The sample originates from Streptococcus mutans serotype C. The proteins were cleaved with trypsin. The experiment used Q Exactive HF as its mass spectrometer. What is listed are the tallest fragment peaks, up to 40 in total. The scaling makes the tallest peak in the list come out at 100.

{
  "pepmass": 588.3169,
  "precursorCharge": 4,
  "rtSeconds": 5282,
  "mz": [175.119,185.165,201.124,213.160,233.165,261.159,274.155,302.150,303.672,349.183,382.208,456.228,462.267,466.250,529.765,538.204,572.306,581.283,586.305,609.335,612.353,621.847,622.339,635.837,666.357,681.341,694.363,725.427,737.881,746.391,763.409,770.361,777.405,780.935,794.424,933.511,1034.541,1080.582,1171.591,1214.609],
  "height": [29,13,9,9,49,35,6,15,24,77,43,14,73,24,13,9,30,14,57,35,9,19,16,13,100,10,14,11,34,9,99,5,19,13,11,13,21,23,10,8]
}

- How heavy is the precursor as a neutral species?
  Subtract 1.00728 from the m/z and multiply the result by 4: 2349.238 Da.

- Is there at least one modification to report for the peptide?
  Nope.

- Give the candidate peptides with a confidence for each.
  IFITHLHGDHVFGLPGFLSSR
Certainty: 0.99

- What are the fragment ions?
  y(1): 175.12
internal LS: 201.12
a(2): 233.17
b(2): 261.16
internal PGF: 302.15
y(3): 349.18
y(7)++: 382.21
y(4): 462.27
b(10)++: 586.31
y(5): 609.34
b(5): 612.35
b(11)++: 635.84
y(6): 666.36
b(6): 725.43
b(13)++: 737.88
y(20)+++: 746.39
y(7): 763.41
b(14)++: 794.42
y(9): 933.51
b(9): 1034.54
y(10): 1080.58
b(10): 1171.59